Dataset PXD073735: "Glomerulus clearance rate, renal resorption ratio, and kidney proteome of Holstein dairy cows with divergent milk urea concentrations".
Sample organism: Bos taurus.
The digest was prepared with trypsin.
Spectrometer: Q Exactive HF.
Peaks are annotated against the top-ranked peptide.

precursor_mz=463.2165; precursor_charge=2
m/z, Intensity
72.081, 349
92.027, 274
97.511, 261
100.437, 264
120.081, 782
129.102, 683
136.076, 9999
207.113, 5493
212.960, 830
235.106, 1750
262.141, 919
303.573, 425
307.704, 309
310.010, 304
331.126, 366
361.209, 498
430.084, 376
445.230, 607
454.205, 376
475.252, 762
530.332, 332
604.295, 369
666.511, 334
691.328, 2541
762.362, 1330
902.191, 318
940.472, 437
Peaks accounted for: y_2 +N(+0.98)K = 262.141, y_3 +V = 361.209, y_4 +N = 475.252, y_5 +E = 604.295, y_6 +S = 691.328, y_7 +A = 762.362, b_2 +YA = 235.106, y_1-H2O = 129.102, a_2 = 207.113, int(SEN) = 331.126, imm. V = 72.081, imm. Y = 136.076
Candidates:
- YASENVN(+0.98)K (very high)
Chemical formula: C39H60N10O16
Calculated mass: 924.4189 Da
Mass error: -0.5 ppm
Bonds covered: 6 of 7